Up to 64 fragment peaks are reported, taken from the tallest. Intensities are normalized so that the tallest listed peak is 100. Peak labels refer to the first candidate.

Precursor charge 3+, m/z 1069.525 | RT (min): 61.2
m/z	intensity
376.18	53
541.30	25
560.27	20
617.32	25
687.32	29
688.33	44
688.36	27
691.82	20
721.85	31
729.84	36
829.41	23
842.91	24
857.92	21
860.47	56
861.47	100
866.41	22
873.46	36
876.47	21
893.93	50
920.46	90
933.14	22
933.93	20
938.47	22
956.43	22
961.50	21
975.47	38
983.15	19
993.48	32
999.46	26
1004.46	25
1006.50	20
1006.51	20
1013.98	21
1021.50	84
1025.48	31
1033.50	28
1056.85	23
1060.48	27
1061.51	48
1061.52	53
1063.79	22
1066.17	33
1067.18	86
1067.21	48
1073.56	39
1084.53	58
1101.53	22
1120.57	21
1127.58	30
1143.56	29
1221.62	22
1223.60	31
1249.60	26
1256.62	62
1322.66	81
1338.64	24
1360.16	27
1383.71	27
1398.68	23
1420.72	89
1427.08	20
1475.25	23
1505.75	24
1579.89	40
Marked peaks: 376.18 = y3; 688.36 = y6; 920.46 = y8; 1021.50 = y9; 1120.57 = y10; 1221.62 = y11; 1322.66 = y12; 829.41 = b14^2; 857.92 = b15^2; 993.48 = b18^2; 1004.46 = y9-17; 1084.53 = b20-18^2
Peptide call: FYQDSSFLTRPDVTGAVTTVTTMQAINDK
ID confidence: high, 90%
Alternative assignments: -
Elemental formula: C140H220N36O48S
Monoisotopic mass: 3205.5601 Da
Matched intensity: 24%
Bonds covered: 9 of 28
Order taken from the database: F1-T14, A16-V17, T22-M23, Q24-I26, N27-K29

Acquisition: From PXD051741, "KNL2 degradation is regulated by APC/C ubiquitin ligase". The sample was taken from Arabidopsis thaliana. Proteins were proteolysed with trypsin. MS used: maXis.